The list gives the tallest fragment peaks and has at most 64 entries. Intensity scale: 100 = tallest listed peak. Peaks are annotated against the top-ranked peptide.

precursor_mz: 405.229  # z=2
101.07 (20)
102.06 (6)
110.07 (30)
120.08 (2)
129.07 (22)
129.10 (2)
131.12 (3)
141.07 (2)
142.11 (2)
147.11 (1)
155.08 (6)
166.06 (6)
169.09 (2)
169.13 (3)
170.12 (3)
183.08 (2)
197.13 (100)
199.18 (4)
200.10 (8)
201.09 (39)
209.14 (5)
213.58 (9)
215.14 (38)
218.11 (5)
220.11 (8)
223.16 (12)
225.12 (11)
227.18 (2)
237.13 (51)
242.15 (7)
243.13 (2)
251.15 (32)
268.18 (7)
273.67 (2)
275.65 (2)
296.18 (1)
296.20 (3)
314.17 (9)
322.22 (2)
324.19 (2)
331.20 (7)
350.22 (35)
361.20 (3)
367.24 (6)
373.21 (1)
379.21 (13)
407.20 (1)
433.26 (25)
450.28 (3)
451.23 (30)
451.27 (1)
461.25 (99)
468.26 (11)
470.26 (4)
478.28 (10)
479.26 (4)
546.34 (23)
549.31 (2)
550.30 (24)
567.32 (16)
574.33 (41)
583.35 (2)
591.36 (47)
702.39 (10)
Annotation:
101.07 → imm Q
102.06 → a1
110.07 → imm H
200.10 → y2-H2O
201.09 → y2-NH3
209.14 → int(VH-CO)
215.14 → a2
218.11 → y2
223.16 → int(HI-CO)
225.12 → b2-H2O
237.13 → int(VH)
242.15 → int(IQ)
243.13 → b2
251.15 → int(HI)
275.65 → y5-NH3²⁺
314.17 → y3-NH3
324.19 → b3-H2O
331.20 → y3
350.22 → int(IVH)
379.21 → int(HIQ)
451.23 → y4-NH3
451.27 → a4
461.25 → b4-H2O
468.26 → y4
478.28 → int(VHIQ)
479.26 → b4
550.30 → y5-NH3
567.32 → y5
574.33 → b5-H2O
702.39 → b6-H2O
Matches:
  EIVHIQA	weak, 50%
  EIVHLQA	weak, 50%
The I/L forms fit the peaks equally well.

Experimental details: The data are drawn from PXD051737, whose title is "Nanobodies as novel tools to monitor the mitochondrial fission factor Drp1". Sample source (organism): Homo sapiens. Sample details: strain: U2OS; material: cell lysate pull-down (bound fraction); extract: nanotrap immunoprecipitation. Enzyme used for proteolysis: trypsin. Tandem mass spectra were obtained on Q Exactive HF. Multiply charged fragments may be listed at their singly charged m/z, since the data were charge-deconvoluted.